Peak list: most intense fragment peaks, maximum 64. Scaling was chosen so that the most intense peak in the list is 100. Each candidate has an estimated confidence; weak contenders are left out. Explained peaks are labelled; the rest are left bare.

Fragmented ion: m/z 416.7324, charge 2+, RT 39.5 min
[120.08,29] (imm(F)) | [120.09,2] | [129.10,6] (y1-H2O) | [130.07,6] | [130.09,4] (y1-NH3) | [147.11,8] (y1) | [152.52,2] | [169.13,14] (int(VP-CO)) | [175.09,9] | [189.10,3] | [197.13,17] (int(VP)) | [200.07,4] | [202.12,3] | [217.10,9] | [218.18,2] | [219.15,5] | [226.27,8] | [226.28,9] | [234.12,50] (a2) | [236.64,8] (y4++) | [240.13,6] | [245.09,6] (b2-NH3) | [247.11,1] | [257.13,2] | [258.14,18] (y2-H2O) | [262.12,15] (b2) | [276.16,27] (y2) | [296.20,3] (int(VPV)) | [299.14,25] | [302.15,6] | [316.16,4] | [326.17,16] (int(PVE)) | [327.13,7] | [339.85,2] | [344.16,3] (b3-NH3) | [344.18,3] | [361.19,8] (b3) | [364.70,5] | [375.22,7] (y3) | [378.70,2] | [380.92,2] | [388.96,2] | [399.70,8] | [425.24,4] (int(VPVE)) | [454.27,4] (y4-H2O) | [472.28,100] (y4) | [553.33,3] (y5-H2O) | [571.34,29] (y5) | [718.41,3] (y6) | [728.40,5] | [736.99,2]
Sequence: NFVPVEK
Probability: 99%
Modifications: none
Molecular formula: C39H61N9O11
Mass error: +1.4 ppm
Share of listed intensity explained: 73%
From protein: tRNA-binding domain-containing protein (CHLRE_03g145967v5, A0A2K3DVD7)
Location: 326-332
Species: Chlamydomonas reinhardtii
Precursor neutral mass: 831.450 Da

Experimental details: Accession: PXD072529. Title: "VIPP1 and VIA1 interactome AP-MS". Species in the dataset: Synechocystis sp. PCC 6803 and Chlamydomonas reinhardtii. Digitonin lysis, anti-VIPP1 (Protein A Dynabeads) or anti-FLAG M2 immunoprecipitation, SDS-PAGE, in-gel reduction, alkylation and trypsin digestion; nano-LC C18 with Orbitrap Exploris 480 FAIMS DDA or Orbitrap Astral DIA. Sample conditions: extract: co-immunoprecipitation eluate, in-gel trypsin digest. Proteolytic enzyme: trypsin. Precursor fragmentation: HCD.